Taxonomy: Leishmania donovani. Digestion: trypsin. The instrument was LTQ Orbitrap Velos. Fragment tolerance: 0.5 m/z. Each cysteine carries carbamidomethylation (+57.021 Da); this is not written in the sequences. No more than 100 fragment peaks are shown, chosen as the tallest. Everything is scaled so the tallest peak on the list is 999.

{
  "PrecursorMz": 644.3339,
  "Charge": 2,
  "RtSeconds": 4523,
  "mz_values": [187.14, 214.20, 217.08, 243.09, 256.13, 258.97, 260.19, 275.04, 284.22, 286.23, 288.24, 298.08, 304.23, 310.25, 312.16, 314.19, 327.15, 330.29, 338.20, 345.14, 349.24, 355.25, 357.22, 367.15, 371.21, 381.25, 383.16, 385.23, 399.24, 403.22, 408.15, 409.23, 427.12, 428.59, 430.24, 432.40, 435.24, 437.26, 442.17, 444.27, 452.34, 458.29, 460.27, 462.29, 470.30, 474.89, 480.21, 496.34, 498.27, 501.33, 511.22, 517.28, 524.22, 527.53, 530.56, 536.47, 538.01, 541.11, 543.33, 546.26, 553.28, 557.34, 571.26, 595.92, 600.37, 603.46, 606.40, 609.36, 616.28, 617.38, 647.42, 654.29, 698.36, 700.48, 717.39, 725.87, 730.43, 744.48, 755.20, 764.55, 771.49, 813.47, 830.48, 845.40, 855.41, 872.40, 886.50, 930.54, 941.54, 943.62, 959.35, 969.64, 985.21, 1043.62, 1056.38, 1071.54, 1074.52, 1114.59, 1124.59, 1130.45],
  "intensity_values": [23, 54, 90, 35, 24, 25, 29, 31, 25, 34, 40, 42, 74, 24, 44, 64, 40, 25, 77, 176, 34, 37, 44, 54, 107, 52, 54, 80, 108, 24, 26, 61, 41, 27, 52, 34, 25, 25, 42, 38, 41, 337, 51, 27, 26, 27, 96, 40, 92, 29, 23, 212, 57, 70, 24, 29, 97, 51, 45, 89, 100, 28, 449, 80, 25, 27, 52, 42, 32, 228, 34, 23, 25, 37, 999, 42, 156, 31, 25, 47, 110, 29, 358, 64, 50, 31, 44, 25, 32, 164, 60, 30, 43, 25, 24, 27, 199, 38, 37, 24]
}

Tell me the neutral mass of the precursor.
The calculation (m/z − 1.00728) × 2 returns 1286.653 Da.

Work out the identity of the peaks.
{"217.08": "b2", "286.23": "y2-H2O", "304.23": "y2", "327.15": "b3-H2O", "345.14": "b3", "385.23": "y3-H2O", "403.22": "y3", "430.24": "a4", "458.29": "b4", "517.28": "y4", "553.28": "b5-H2O", "571.26": "b5", "717.39": "y6", "771.49": "b7", "813.47": "y7-NH3", "830.48": "y7", "943.62": "y8", "1071.54": "y9"}

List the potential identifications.
SEQLIAENVER - near certain

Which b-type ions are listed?
b2, b3, b4, b5 and b7.

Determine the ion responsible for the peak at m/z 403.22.
The peak at m/z 403.22 is y3: the last 3 residues (VER), charge 1+.

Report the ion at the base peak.
m/z 717.39 is assigned as y6, that is, the last 6 residues (AENVER), charge 1+.